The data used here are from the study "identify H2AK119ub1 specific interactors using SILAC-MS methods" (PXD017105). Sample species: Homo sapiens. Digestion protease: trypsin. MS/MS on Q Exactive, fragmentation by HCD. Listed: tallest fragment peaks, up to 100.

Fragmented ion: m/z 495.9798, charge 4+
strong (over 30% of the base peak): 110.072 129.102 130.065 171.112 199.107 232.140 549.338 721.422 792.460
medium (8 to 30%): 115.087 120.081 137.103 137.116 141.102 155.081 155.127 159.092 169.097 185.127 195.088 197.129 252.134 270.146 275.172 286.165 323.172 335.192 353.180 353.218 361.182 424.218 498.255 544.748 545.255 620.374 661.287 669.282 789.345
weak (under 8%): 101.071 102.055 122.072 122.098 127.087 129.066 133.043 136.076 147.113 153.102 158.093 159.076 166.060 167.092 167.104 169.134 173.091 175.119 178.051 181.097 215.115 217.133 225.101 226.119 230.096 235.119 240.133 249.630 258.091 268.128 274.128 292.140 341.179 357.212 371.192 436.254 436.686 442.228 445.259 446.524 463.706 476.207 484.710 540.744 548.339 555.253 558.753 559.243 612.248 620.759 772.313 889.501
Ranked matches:
1. VKEWTPC(+57.02)GPHQGQDEGR (confidence 99%)
Modified residues: carbamidomethylation on C7; Elemental formula: C83H125N27O28S; Precursor error: -0.4 ppm; Matched intensity: 20%; From protein: Sterile alpha motif domain-containing protein 1 (SAMD1, Q6SPF0); Location: 377-393; Measured neutral mass: 1979.890 Da; Residues whose order the peaks leave open: V1-E3, W4-T5, G8-P9, G12-Q13
Explained peaks: 175.119 -> y1 +R, 232.140 -> y2 +G, 361.182 -> y3 +E, 181.097 -> y3^2+, 476.207 -> y4 +D, 661.287 -> y6 +GQ, 789.345 -> y7 +Q, 463.706 -> y8^2+ +H, 540.744 -> y10^2+ +GP, 620.759 -> y11^2+ +C(+57.02), 669.282 -> y12^2+ +P, 446.524 -> y12^3+, 357.212 -> b3 +VKE, 158.093 -> y1-NH3, 215.115 -> y2-NH3, 230.096 -> y4-NH3^2+, 772.313 -> y7-NH3, 612.248 -> y11-NH3^2+, 101.071 -> imm Q, 102.055 -> imm E, 110.072 -> imm H, 133.043 -> imm C(cam), 159.092 -> imm W